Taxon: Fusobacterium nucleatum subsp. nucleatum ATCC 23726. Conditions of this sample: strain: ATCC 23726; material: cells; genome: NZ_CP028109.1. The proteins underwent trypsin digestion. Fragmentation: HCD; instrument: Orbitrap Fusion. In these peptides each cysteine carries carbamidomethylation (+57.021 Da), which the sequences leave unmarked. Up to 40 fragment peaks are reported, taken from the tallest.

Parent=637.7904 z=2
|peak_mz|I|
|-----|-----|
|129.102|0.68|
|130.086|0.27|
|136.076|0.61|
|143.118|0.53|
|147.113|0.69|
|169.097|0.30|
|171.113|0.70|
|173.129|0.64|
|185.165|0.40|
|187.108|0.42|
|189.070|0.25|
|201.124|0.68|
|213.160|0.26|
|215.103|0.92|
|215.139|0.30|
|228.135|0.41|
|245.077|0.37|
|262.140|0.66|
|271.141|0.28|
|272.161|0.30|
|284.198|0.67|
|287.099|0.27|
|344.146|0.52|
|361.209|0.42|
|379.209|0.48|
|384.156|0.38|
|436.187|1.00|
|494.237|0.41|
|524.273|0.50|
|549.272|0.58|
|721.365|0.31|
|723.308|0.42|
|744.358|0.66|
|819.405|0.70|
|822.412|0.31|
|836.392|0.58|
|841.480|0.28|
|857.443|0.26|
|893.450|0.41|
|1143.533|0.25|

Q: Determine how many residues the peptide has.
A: The peptide is 11 residues long.

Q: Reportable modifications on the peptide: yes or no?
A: No, none to report.

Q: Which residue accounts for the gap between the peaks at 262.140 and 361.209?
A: gap=99.069; residue=valine (V); residue mass=99.068

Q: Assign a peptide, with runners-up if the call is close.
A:
  MGNDLGYYVDK [firm]

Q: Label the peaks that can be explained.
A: 129.102 -> y1-H2O; 130.086 -> y1-NH3; 136.076 -> imm. Y; 147.113 -> y1; 189.070 -> b2; 262.140 -> y2; 287.099 -> GND internal; 361.209 -> y3; 384.156 -> GYY internal; 524.273 -> y4; 744.358 -> y6; 857.443 -> y7; 1143.533 -> y10
Likely also present: VDELGNVICEK, charge 2, m/z 638.32; its peaks: 215.103 -> b2; 344.146 -> b3; 436.187 -> y3; 549.272 -> y4; 819.405 -> y7